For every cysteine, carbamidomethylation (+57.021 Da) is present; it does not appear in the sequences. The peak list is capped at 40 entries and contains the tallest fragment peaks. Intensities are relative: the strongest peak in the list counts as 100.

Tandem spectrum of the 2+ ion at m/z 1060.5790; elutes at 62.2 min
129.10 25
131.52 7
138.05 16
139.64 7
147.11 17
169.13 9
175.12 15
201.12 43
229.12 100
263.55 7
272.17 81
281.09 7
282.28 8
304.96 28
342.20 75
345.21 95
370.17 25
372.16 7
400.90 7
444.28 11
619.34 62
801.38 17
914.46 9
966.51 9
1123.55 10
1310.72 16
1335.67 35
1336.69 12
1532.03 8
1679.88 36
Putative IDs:
1) DLIVPTGNPQDGKDLIVPTK (prob. 0.90)
PTMs: none
Chemical formula: C94H158N24O31
Calculated monoisotopic mass: 2119.1525 Da
Precursor error: -4.3 ppm
Backbone bonds with an ion: 8 of 19
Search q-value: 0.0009
Protein: Tip-associated protein (Nxf2, Q4ZGD8)
Residues: 413-432
Neutral mass: 2119.143 Da
Residues the ladder does not order: D1-L2, P5-N8, P9-K13, D14-I16, P18-T19
Identified fragments:
129.10 25 y1-H2O
131.52 7 none
138.05 16 none
139.64 7 none
147.11 17 y1
169.13 9 none
175.12 15 none
201.12 43 a2
229.12 100 b2
263.55 7 none
272.17 81 none
281.09 7 none
282.28 8 none
304.96 28 none
342.20 75 b3
345.21 95 y3
370.17 25 int. PTGN
372.16 7 none
400.90 7 none
444.28 11 y4
619.34 62 none
801.38 17 none
914.46 9 none
966.51 9 none
1123.55 10 none
1310.72 16 y12
1335.67 35 b13
1336.69 12 none
1532.03 8 none
1679.88 36 y16

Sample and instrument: Organism: Mus musculus. Conditions of this sample: material: male germ cells; fraction: fraction 3. The digesting enzyme was trypsin. Spectra from Q Exactive HF, fragmentation method HCD.